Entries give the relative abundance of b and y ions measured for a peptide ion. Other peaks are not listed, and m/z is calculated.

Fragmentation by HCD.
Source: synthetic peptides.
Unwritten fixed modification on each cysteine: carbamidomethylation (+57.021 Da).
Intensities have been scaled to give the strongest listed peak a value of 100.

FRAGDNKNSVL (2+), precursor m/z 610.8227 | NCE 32
132.102 8 y1
231.170 16 y2
304.177 26 b2
375.214 7 b3
395.204 16 b7^2+
395.209 16 y7^2+
452.225 64 b8^2+
495.741 100 b9^2+
545.275 74 b10^2+
547.262 88 b5
661.305 63 b6
674.383 13 y6
789.400 99 b7
789.410 99 y7
903.443 54 b8
990.475 15 b9

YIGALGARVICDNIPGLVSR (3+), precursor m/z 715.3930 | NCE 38
175.119 17 y1
262.151 6 y2
277.155 17 b2
314.692 9 y6^2+
334.176 21 b3
361.219 5 y3
405.213 5 b4
474.303 4 y4
531.325 17 y5
628.378 98 y6
741.462 5 y7
749.912 1 y13^2+
785.430 4 y14^2+
802.457 2 b8
813.941 25 y15^2+
855.505 28 y8
870.483 19 y16^2+
901.525 2 b9
906.001 5 y17^2+
934.512 100 y18^2+
970.532 5 y9
991.054 9 y19^2+
1130.562 10 y10
1243.646 8 y11
1289.667 6 b12
1342.715 4 y12
1403.710 5 b13

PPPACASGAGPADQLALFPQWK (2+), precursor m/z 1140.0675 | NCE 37
147.113 10 y1
195.113 12 b2
333.192 77 y2
363.203 15 b4
461.251 9 y3
558.303 100 y4
594.270 13 b6
681.302 6 b7
705.372 22 y5
738.324 5 b8
809.361 25 b9
818.456 4 y6
866.383 24 b10
889.493 5 y7
1034.472 7 b12
1149.499 15 b13
1461.679 5 b16
1574.763 4 b17

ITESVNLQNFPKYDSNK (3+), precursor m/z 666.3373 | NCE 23
147.113 1 y1
215.139 34 b2
261.156 1 y2
344.182 2 b3
348.188 6 y3
426.217 2 y7^2+
431.214 4 b4
463.215 2 y4
499.751 2 y8^2+
530.282 2 b5
556.772 3 y9^2+
620.801 7 y10^2+
626.278 3 y5
677.344 9 y11^2+
734.365 40 y12^2+
754.373 1 y6
757.409 1 b7
783.899 16 y13^2+
825.412 1 b14^2+
827.415 52 y14^2+
851.426 8 y7
885.468 1 b8
891.936 100 y15^2+
925.950 1 b16^2+
942.460 48 y16^2+
998.494 1 y8
999.511 2 b9
1112.537 2 y9
1240.596 2 y10
1353.680 1 y11
1467.723 1 y12